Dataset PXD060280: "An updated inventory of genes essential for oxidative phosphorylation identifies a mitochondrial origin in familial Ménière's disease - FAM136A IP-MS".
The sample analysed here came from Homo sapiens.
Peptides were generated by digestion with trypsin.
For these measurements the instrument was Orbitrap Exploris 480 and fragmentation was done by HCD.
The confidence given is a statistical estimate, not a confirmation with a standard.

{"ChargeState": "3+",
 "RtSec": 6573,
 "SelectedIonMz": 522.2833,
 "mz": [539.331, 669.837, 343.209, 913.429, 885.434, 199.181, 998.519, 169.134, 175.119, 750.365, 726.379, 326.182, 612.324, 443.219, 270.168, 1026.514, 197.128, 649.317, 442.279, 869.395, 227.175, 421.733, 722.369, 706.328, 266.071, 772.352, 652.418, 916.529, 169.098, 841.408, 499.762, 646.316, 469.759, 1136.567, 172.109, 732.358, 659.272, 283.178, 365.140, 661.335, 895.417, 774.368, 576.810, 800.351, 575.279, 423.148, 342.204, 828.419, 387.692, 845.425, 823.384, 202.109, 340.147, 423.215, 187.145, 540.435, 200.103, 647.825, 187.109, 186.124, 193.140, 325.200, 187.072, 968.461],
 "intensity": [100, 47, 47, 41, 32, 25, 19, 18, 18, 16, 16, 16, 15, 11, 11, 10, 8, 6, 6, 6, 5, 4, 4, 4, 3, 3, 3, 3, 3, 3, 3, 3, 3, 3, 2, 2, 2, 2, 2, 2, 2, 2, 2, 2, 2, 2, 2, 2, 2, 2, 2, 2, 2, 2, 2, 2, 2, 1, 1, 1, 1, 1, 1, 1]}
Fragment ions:
m/z 175.12: y1 +R
m/z 343.21: y3 +PA
m/z 172.11: y3^2
m/z 442.28: y4 +V
m/z 539.33: y5 +P
m/z 270.17: y5^2
m/z 652.42: y6 +I
m/z 916.53: y8 +TY
m/z 576.81: y10^2 +VD(na)
m/z 612.32: y11^2 +A
m/z 669.84: y12^2 +D
m/z 726.38: y13^2 +L
m/z 227.18: b2 +LL
m/z 342.20: b3 +D
m/z 649.32: b6 +AVD(na)
m/z 750.37: b7 +T
m/z 913.43: b8 +Y
m/z 1026.51: b9 +I
m/z 325.20: y3-18
m/z 326.18: y3-17
m/z 732.36: b7-18
m/z 895.42: b8-18
m/z 199.18: a2
m/z 722.37: a7
m/z 885.43: a8
m/z 998.52: a9
m/z 169.10: int(PA)
m/z 169.13: int(PV-28)
m/z 187.07: int(DA)
m/z 197.13: int(PV)
m/z 423.15: int(DAVD(na))
ID: LLDAVDTYIPVPAR and a sodium ion in place of a proton (+21.982 Da), position not fixed by the fragments - 0.90